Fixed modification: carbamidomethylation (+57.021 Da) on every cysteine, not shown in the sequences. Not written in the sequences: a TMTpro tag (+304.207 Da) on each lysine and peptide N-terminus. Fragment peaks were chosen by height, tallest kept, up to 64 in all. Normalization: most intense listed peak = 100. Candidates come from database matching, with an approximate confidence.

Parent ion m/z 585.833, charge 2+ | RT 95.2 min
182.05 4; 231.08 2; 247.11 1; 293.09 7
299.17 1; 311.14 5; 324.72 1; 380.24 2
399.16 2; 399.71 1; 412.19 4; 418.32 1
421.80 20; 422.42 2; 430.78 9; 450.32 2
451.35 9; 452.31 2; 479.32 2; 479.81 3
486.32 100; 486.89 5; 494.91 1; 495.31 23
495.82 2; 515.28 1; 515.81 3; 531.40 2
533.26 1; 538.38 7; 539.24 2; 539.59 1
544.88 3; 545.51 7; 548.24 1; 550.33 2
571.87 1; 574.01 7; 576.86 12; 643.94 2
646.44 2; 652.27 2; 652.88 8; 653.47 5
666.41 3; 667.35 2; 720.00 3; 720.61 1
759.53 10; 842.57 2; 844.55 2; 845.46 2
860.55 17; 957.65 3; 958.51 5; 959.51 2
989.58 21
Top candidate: ILDLTEY [high]
Modified residues: only the fixed ones
Theoretical neutral mass: 1169.6504 Da
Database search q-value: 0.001
Precursor neutral mass: 1169.651 Da
Peak annotations: 989.58 -> b6, 860.55 -> b5, 576.86 -> precursor-H2O++, 759.53 -> b4, 293.09 -> y2-H2O, 311.14 -> y2, 412.19 -> y3, 182.05 -> y1, 842.57 -> b5-H2O, 646.44 -> b3

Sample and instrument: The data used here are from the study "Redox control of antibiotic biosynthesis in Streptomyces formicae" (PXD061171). Sample origin: Streptomyces formicae. Sample details: material: whole-cell biomass; medium: SFM agar; time: 5 days growth. The proteins were cleaved with trypsin. Mass spectrometer Orbitrap Eclipse, fragmentation CID. Low-resolution MS/MS; allow 0.5 m/z on fragment masses.